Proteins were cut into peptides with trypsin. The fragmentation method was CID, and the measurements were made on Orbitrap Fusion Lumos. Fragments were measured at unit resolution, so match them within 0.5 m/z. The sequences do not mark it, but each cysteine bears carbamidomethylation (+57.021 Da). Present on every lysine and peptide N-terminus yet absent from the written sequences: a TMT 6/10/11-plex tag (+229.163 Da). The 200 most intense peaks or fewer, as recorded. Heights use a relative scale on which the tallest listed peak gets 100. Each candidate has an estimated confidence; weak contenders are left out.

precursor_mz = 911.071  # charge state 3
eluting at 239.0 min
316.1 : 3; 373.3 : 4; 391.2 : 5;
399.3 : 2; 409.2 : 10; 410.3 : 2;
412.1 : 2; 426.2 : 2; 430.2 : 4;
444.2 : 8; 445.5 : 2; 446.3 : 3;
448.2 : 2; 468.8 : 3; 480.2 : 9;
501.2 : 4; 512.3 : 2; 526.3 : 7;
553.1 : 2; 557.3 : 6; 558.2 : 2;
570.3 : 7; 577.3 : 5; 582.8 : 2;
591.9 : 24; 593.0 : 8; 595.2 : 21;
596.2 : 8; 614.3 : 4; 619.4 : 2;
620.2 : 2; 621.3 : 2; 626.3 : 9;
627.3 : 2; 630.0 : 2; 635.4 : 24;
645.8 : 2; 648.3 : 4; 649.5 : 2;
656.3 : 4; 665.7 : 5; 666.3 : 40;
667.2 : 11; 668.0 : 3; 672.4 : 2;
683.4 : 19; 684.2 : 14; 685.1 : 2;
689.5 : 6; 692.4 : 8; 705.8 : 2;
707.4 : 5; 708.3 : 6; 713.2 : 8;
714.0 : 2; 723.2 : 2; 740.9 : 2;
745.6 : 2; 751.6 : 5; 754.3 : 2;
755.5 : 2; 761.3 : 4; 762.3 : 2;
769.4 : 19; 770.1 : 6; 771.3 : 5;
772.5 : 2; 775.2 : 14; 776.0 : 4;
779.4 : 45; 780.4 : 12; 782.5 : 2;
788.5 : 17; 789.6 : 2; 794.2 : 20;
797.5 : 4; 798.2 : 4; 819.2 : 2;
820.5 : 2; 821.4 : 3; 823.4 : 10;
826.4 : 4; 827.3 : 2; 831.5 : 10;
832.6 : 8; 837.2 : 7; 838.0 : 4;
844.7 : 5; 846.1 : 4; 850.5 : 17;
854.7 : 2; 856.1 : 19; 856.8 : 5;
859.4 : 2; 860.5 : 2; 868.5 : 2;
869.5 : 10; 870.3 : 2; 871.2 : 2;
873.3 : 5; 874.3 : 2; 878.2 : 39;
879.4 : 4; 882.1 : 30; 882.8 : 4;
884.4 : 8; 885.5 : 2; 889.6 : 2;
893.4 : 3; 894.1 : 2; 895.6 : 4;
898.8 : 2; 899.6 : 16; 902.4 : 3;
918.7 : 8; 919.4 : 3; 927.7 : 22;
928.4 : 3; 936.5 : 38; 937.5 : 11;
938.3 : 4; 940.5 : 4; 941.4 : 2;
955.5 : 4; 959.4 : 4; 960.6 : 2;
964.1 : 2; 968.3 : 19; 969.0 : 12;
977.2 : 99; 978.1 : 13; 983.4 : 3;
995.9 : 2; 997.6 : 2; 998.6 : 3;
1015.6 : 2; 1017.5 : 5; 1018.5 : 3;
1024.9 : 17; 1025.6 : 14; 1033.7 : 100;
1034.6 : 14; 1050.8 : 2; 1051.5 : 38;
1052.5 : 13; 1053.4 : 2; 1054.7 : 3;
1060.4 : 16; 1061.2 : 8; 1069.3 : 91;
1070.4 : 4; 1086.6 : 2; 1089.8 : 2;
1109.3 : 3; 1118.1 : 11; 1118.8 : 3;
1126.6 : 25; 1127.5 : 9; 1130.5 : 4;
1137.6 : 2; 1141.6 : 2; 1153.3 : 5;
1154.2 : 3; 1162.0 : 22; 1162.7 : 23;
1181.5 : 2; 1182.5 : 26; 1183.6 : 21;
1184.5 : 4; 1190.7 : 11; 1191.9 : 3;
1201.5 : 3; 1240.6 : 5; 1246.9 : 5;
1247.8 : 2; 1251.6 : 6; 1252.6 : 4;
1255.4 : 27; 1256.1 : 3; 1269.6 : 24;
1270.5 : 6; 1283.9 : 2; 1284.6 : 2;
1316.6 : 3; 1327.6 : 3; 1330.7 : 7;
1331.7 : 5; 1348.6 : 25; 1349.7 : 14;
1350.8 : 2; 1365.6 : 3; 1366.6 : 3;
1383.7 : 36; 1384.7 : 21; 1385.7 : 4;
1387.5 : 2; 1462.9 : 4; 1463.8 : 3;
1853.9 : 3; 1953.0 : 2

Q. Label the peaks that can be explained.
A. 391.2 -> y4-H2O+; 409.2 -> y4+; 410.3 -> y4+ isotope; 446.3 -> b2+; 480.2 -> y5+; 577.3 -> y6-H2O+; 591.9 -> b8++; 595.2 -> y6+; 596.2 -> y6+ isotope; 635.4 -> b9++; 648.3 -> y7-H2O+; 666.3 -> y7+; 667.2 -> y7+ isotope; 708.3 -> b4+; 761.3 -> y8-H2O+; 762.3 -> y8-H2O+ isotope; 779.4 -> y8+; 780.4 -> y8+ isotope; 823.4 -> b5+; 878.2 -> b13++; 927.7 -> b14++; 936.5 -> b6+; 937.5 -> b6+ isotope; 977.2 -> b15++; 1024.9 -> b16-H2O++ or b16-NH3++; 1033.7 -> b16++; 1051.5 -> b7+; 1052.5 -> b7+ isotope; 1069.3 -> b17++; 1126.6 -> b18++; 1162.0 -> b19++; 1182.5 -> b8+; 1183.6 -> b8+ isotope; 1190.7 -> b20++; 1255.4 -> b21++; 1269.6 -> b9+; 1270.5 -> b9+ isotope; 1348.6 -> y13+; 1349.7 -> y13+ isotope; 1365.6 -> b10-H2O+; 1383.7 -> b10+; 1384.7 -> b10+ isotope; 1853.9 -> b14+; 1953.0 -> b15+

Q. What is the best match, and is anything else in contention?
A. SEFDDIDMSNPNCVVIADAGEGF
Estimated confidence: firm, 99%

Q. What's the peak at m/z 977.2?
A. The signal at m/z 977.2 corresponds to b15++, namely the first 15 residues (SEFDDIDMSNPNCVV), charge 2+.

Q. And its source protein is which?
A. Phospholysine phosphohistidine inorganic pyrophosphate phosphatase (Lhpp, Q5I0D5), residues 108 to 130 (shared; other genes: 1).

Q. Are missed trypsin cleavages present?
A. No, none.